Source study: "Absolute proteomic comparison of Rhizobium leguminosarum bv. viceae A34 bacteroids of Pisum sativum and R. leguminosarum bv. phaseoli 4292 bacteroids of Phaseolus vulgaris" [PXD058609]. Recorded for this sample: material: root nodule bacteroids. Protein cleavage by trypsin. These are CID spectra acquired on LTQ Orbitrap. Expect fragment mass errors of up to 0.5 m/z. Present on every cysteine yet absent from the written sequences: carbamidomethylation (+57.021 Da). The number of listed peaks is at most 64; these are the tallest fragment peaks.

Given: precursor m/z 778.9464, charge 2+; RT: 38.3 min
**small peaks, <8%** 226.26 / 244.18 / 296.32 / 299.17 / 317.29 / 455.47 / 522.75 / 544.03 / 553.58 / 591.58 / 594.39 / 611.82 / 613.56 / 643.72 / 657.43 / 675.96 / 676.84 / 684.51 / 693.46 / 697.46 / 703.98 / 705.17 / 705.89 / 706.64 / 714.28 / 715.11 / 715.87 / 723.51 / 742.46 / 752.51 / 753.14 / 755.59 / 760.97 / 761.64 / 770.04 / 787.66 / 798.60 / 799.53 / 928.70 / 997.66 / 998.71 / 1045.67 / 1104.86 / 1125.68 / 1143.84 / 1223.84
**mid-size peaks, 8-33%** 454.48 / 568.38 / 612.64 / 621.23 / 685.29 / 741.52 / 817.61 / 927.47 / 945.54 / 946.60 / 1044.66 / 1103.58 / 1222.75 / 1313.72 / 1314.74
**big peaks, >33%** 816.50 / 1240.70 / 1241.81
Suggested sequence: STKPVVEPQHPLPK
Confidence: 99%
Runners-up: nothing close
Mods: none | Precursor mass error: +3.9 ppm | Matched intensity: 78% | Bond coverage: 8 of 13 | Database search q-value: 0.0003 | Precursor neutral mass: 1555.878 Da | Order not fixed by the main ion series: S1-T2, P8-H10, P11-L12, P13-K14
Identified fragments: 244.18: y2+, 454.48: y4+, 816.50: y7+, 945.54: y8+, 1044.66: y9+, 1143.84: y10+, 1240.70: y11+, 621.23: y11++, 685.29: y12++, 317.29: b3+, 741.52: b7+, 1103.58: b10+, 1313.72: b12+, 226.26: y2-H2O+, 927.47: y8-H2O+, 1125.68: y10-H2O+, 1222.75: y11-H2O+, 299.17: b3-H2O+, 594.39: b6-H2O+, 723.51: b7-H2O+, 770.04: p-H2O++, 455.47: y4+ M+1, 742.46: b7+ M+1, 817.61: y7+ M+1, 946.60: y8+ M+1, 1045.67: y9+ M+1, 1223.84: y11-H2O+ M+1, 1241.81: y11+ M+1, 1314.74: b12+ M+1